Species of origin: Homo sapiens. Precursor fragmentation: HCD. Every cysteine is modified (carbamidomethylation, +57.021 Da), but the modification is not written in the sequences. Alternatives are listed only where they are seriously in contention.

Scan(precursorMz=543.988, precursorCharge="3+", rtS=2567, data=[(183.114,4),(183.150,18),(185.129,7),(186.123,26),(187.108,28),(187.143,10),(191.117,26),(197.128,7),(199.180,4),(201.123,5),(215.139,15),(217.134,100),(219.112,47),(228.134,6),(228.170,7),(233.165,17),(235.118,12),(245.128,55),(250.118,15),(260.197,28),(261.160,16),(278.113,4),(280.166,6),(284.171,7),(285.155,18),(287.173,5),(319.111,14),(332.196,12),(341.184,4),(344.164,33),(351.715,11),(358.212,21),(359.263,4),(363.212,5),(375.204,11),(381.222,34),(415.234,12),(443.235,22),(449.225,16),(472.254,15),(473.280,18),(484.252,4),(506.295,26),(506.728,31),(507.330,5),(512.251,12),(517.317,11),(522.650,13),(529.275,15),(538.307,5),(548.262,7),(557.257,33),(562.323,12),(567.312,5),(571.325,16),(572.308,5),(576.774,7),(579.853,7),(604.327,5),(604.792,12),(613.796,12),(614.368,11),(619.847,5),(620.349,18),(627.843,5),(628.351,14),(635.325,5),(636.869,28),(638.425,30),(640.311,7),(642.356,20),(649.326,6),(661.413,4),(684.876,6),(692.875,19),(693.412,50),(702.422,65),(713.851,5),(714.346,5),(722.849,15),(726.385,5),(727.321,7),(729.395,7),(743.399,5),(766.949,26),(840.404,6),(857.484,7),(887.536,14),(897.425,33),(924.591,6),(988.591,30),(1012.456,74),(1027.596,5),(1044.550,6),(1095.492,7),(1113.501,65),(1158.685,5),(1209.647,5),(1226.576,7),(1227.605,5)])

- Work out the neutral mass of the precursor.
  Subtract 1.00728 from the m/z and multiply the result by 3: 1628.942 Da.

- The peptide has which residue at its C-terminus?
  L/I (leucine or isoleucine).

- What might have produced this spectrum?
  PFLNGLTGKPVM[Oxidation]VKL 0.99

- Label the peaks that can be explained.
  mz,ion
260.197,y2 +KL
359.263,y3 +V
506.295,y4 +M[Oxidation]
702.422,y6 +PV
351.715,y6++
887.536,y8 +GK
988.591,y9 +T
1158.685,y11 +GL
579.853,y11++
636.869,y12++ +N
693.412,y13++ +L
766.949,y14++ +F
245.128,b2 +PF
358.212,b3 +L
472.254,b4 +N
529.275,b5 +G
642.356,b6 +L
743.399,b7 +T
638.425,y6-CH4SO
924.591,y9-CH4SO
571.325,y11-NH3++
628.351,y12-NH3++
661.413,y13-CH4SO++
512.251,b5-NH3
726.385,b7-NH3
217.134,a2
614.368,a6
522.650,p-CH4SO+++
538.307,p-NH3+++
285.155,int LNG
287.173,int TGK
344.164,int PVM[Oxidation]
375.204,int FLN
443.235,int PVM[Oxidation]V

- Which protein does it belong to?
  Small nuclear ribonucleoprotein F (SNRPF, P62306), residues 9 to 23.

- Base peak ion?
  m/z 217.134 is a2: the first 2 residues (PF), charge 1+, minus CO.

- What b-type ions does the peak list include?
  b2, b3, b4, b5, b6 and b7.